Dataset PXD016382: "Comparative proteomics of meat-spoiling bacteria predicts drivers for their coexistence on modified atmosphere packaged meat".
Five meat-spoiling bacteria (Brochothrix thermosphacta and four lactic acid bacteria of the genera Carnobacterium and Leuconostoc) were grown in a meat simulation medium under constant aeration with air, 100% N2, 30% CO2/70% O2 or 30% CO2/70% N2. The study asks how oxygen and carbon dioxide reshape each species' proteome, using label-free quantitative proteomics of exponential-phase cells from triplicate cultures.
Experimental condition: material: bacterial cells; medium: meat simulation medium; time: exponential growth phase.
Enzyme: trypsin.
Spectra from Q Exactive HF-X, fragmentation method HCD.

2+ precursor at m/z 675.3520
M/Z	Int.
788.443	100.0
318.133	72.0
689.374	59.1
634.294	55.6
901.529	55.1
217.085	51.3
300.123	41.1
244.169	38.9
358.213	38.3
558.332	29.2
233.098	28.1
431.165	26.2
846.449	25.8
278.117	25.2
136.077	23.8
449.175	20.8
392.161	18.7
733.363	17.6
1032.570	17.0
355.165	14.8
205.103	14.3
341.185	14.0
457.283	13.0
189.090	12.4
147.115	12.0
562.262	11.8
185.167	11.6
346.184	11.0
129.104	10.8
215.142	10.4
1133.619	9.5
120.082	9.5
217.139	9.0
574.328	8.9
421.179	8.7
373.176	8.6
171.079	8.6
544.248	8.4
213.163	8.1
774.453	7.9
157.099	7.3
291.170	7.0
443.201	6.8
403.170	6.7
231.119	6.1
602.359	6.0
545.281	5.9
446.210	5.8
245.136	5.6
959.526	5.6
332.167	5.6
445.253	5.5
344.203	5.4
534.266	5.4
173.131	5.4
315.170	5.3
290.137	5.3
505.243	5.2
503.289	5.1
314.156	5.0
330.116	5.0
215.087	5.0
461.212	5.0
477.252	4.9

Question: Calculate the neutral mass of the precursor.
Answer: Using (m/z − 1.00728) × 2, the mass is 1348.689 Da.

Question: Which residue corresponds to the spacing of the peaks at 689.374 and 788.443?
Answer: Taking the difference yields 99.069, in agreement with valine (V), residue mass 99.068.

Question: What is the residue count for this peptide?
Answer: Number of residues: 12.

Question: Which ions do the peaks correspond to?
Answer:
y7: 788.443
b3: 318.133
y6: 689.374
y8: 901.529
b2: 217.085
b3-H2O: 300.123
y2: 244.169
y3: 358.213
y5: 558.332
internal TM: 233.098
b4-H2O: 431.165
b4: 449.175
y9: 1032.570
internal TM-CO: 205.103
y3-NH3: 341.185
y4: 457.283
a2: 189.090
y1: 147.115
b5: 562.262
internal IV-CO: 185.167
internal TMI: 346.184
y1-H2O: 129.104
y10: 1133.619
internal MI-CO: 217.139
a4: 421.179
b5-H2O: 544.248
internal IV: 213.163
internal VM: 231.119
internal MTVN: 446.210
internal MI: 245.136
internal VMT: 332.167
internal TMIV: 445.253
internal MIV: 344.203
a5: 534.266
internal TVN: 315.170
a3: 290.137
internal VMT-H2O: 314.156
internal TM-H2O: 215.087
internal DTMI: 461.212

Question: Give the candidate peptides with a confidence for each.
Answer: TDTMIVMTVNPK - almost certain

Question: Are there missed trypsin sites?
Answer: Missed sites: 0.